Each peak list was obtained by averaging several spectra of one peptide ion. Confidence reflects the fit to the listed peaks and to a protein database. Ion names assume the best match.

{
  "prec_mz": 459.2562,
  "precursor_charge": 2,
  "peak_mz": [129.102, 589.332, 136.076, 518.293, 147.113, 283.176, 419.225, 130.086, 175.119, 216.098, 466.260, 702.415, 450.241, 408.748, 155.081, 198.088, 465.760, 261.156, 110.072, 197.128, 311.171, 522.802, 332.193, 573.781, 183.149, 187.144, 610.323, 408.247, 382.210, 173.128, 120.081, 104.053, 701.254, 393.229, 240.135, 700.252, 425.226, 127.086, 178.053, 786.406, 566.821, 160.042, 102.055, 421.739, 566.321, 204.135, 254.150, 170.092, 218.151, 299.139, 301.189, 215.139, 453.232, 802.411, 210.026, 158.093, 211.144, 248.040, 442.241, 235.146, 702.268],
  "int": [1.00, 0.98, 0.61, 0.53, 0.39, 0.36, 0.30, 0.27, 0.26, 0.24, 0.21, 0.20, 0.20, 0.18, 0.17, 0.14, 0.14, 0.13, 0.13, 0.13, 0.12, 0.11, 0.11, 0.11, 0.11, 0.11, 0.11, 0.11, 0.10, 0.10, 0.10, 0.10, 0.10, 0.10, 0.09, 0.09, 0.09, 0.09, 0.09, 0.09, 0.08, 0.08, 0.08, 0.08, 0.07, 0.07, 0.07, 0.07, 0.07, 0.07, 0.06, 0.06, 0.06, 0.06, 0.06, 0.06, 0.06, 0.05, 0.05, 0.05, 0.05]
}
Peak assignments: y(1)-H2O at 129.102, y(7) at 589.332, y(6) at 518.293, y(1) at 147.113, y(5) at 419.225, y(1)-NH3 at 130.086, b(3) at 216.098, y(8) at 702.415, b(3)-H2O at 198.088, y(3) at 261.156, internal TL-H2O at 197.128, b(4)-H2O at 311.171, y(4) at 332.193, internal TL-CO at 187.144, b(5)-H2O at 382.210, y(9)-H2O++ at 393.229, y(10)-H2O++ at 421.739, y(2) at 204.135, internal TL at 215.139
Peptide: GGTLAVSAGGK
ID confidence: 0.99
Molecular formula: C38H68N12O14 | Bond coverage: 8 of 10 | Order not fixed by the main ion series: G1-T3

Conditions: The sample under study is from Escherichia coli. The fragments were produced by HCD.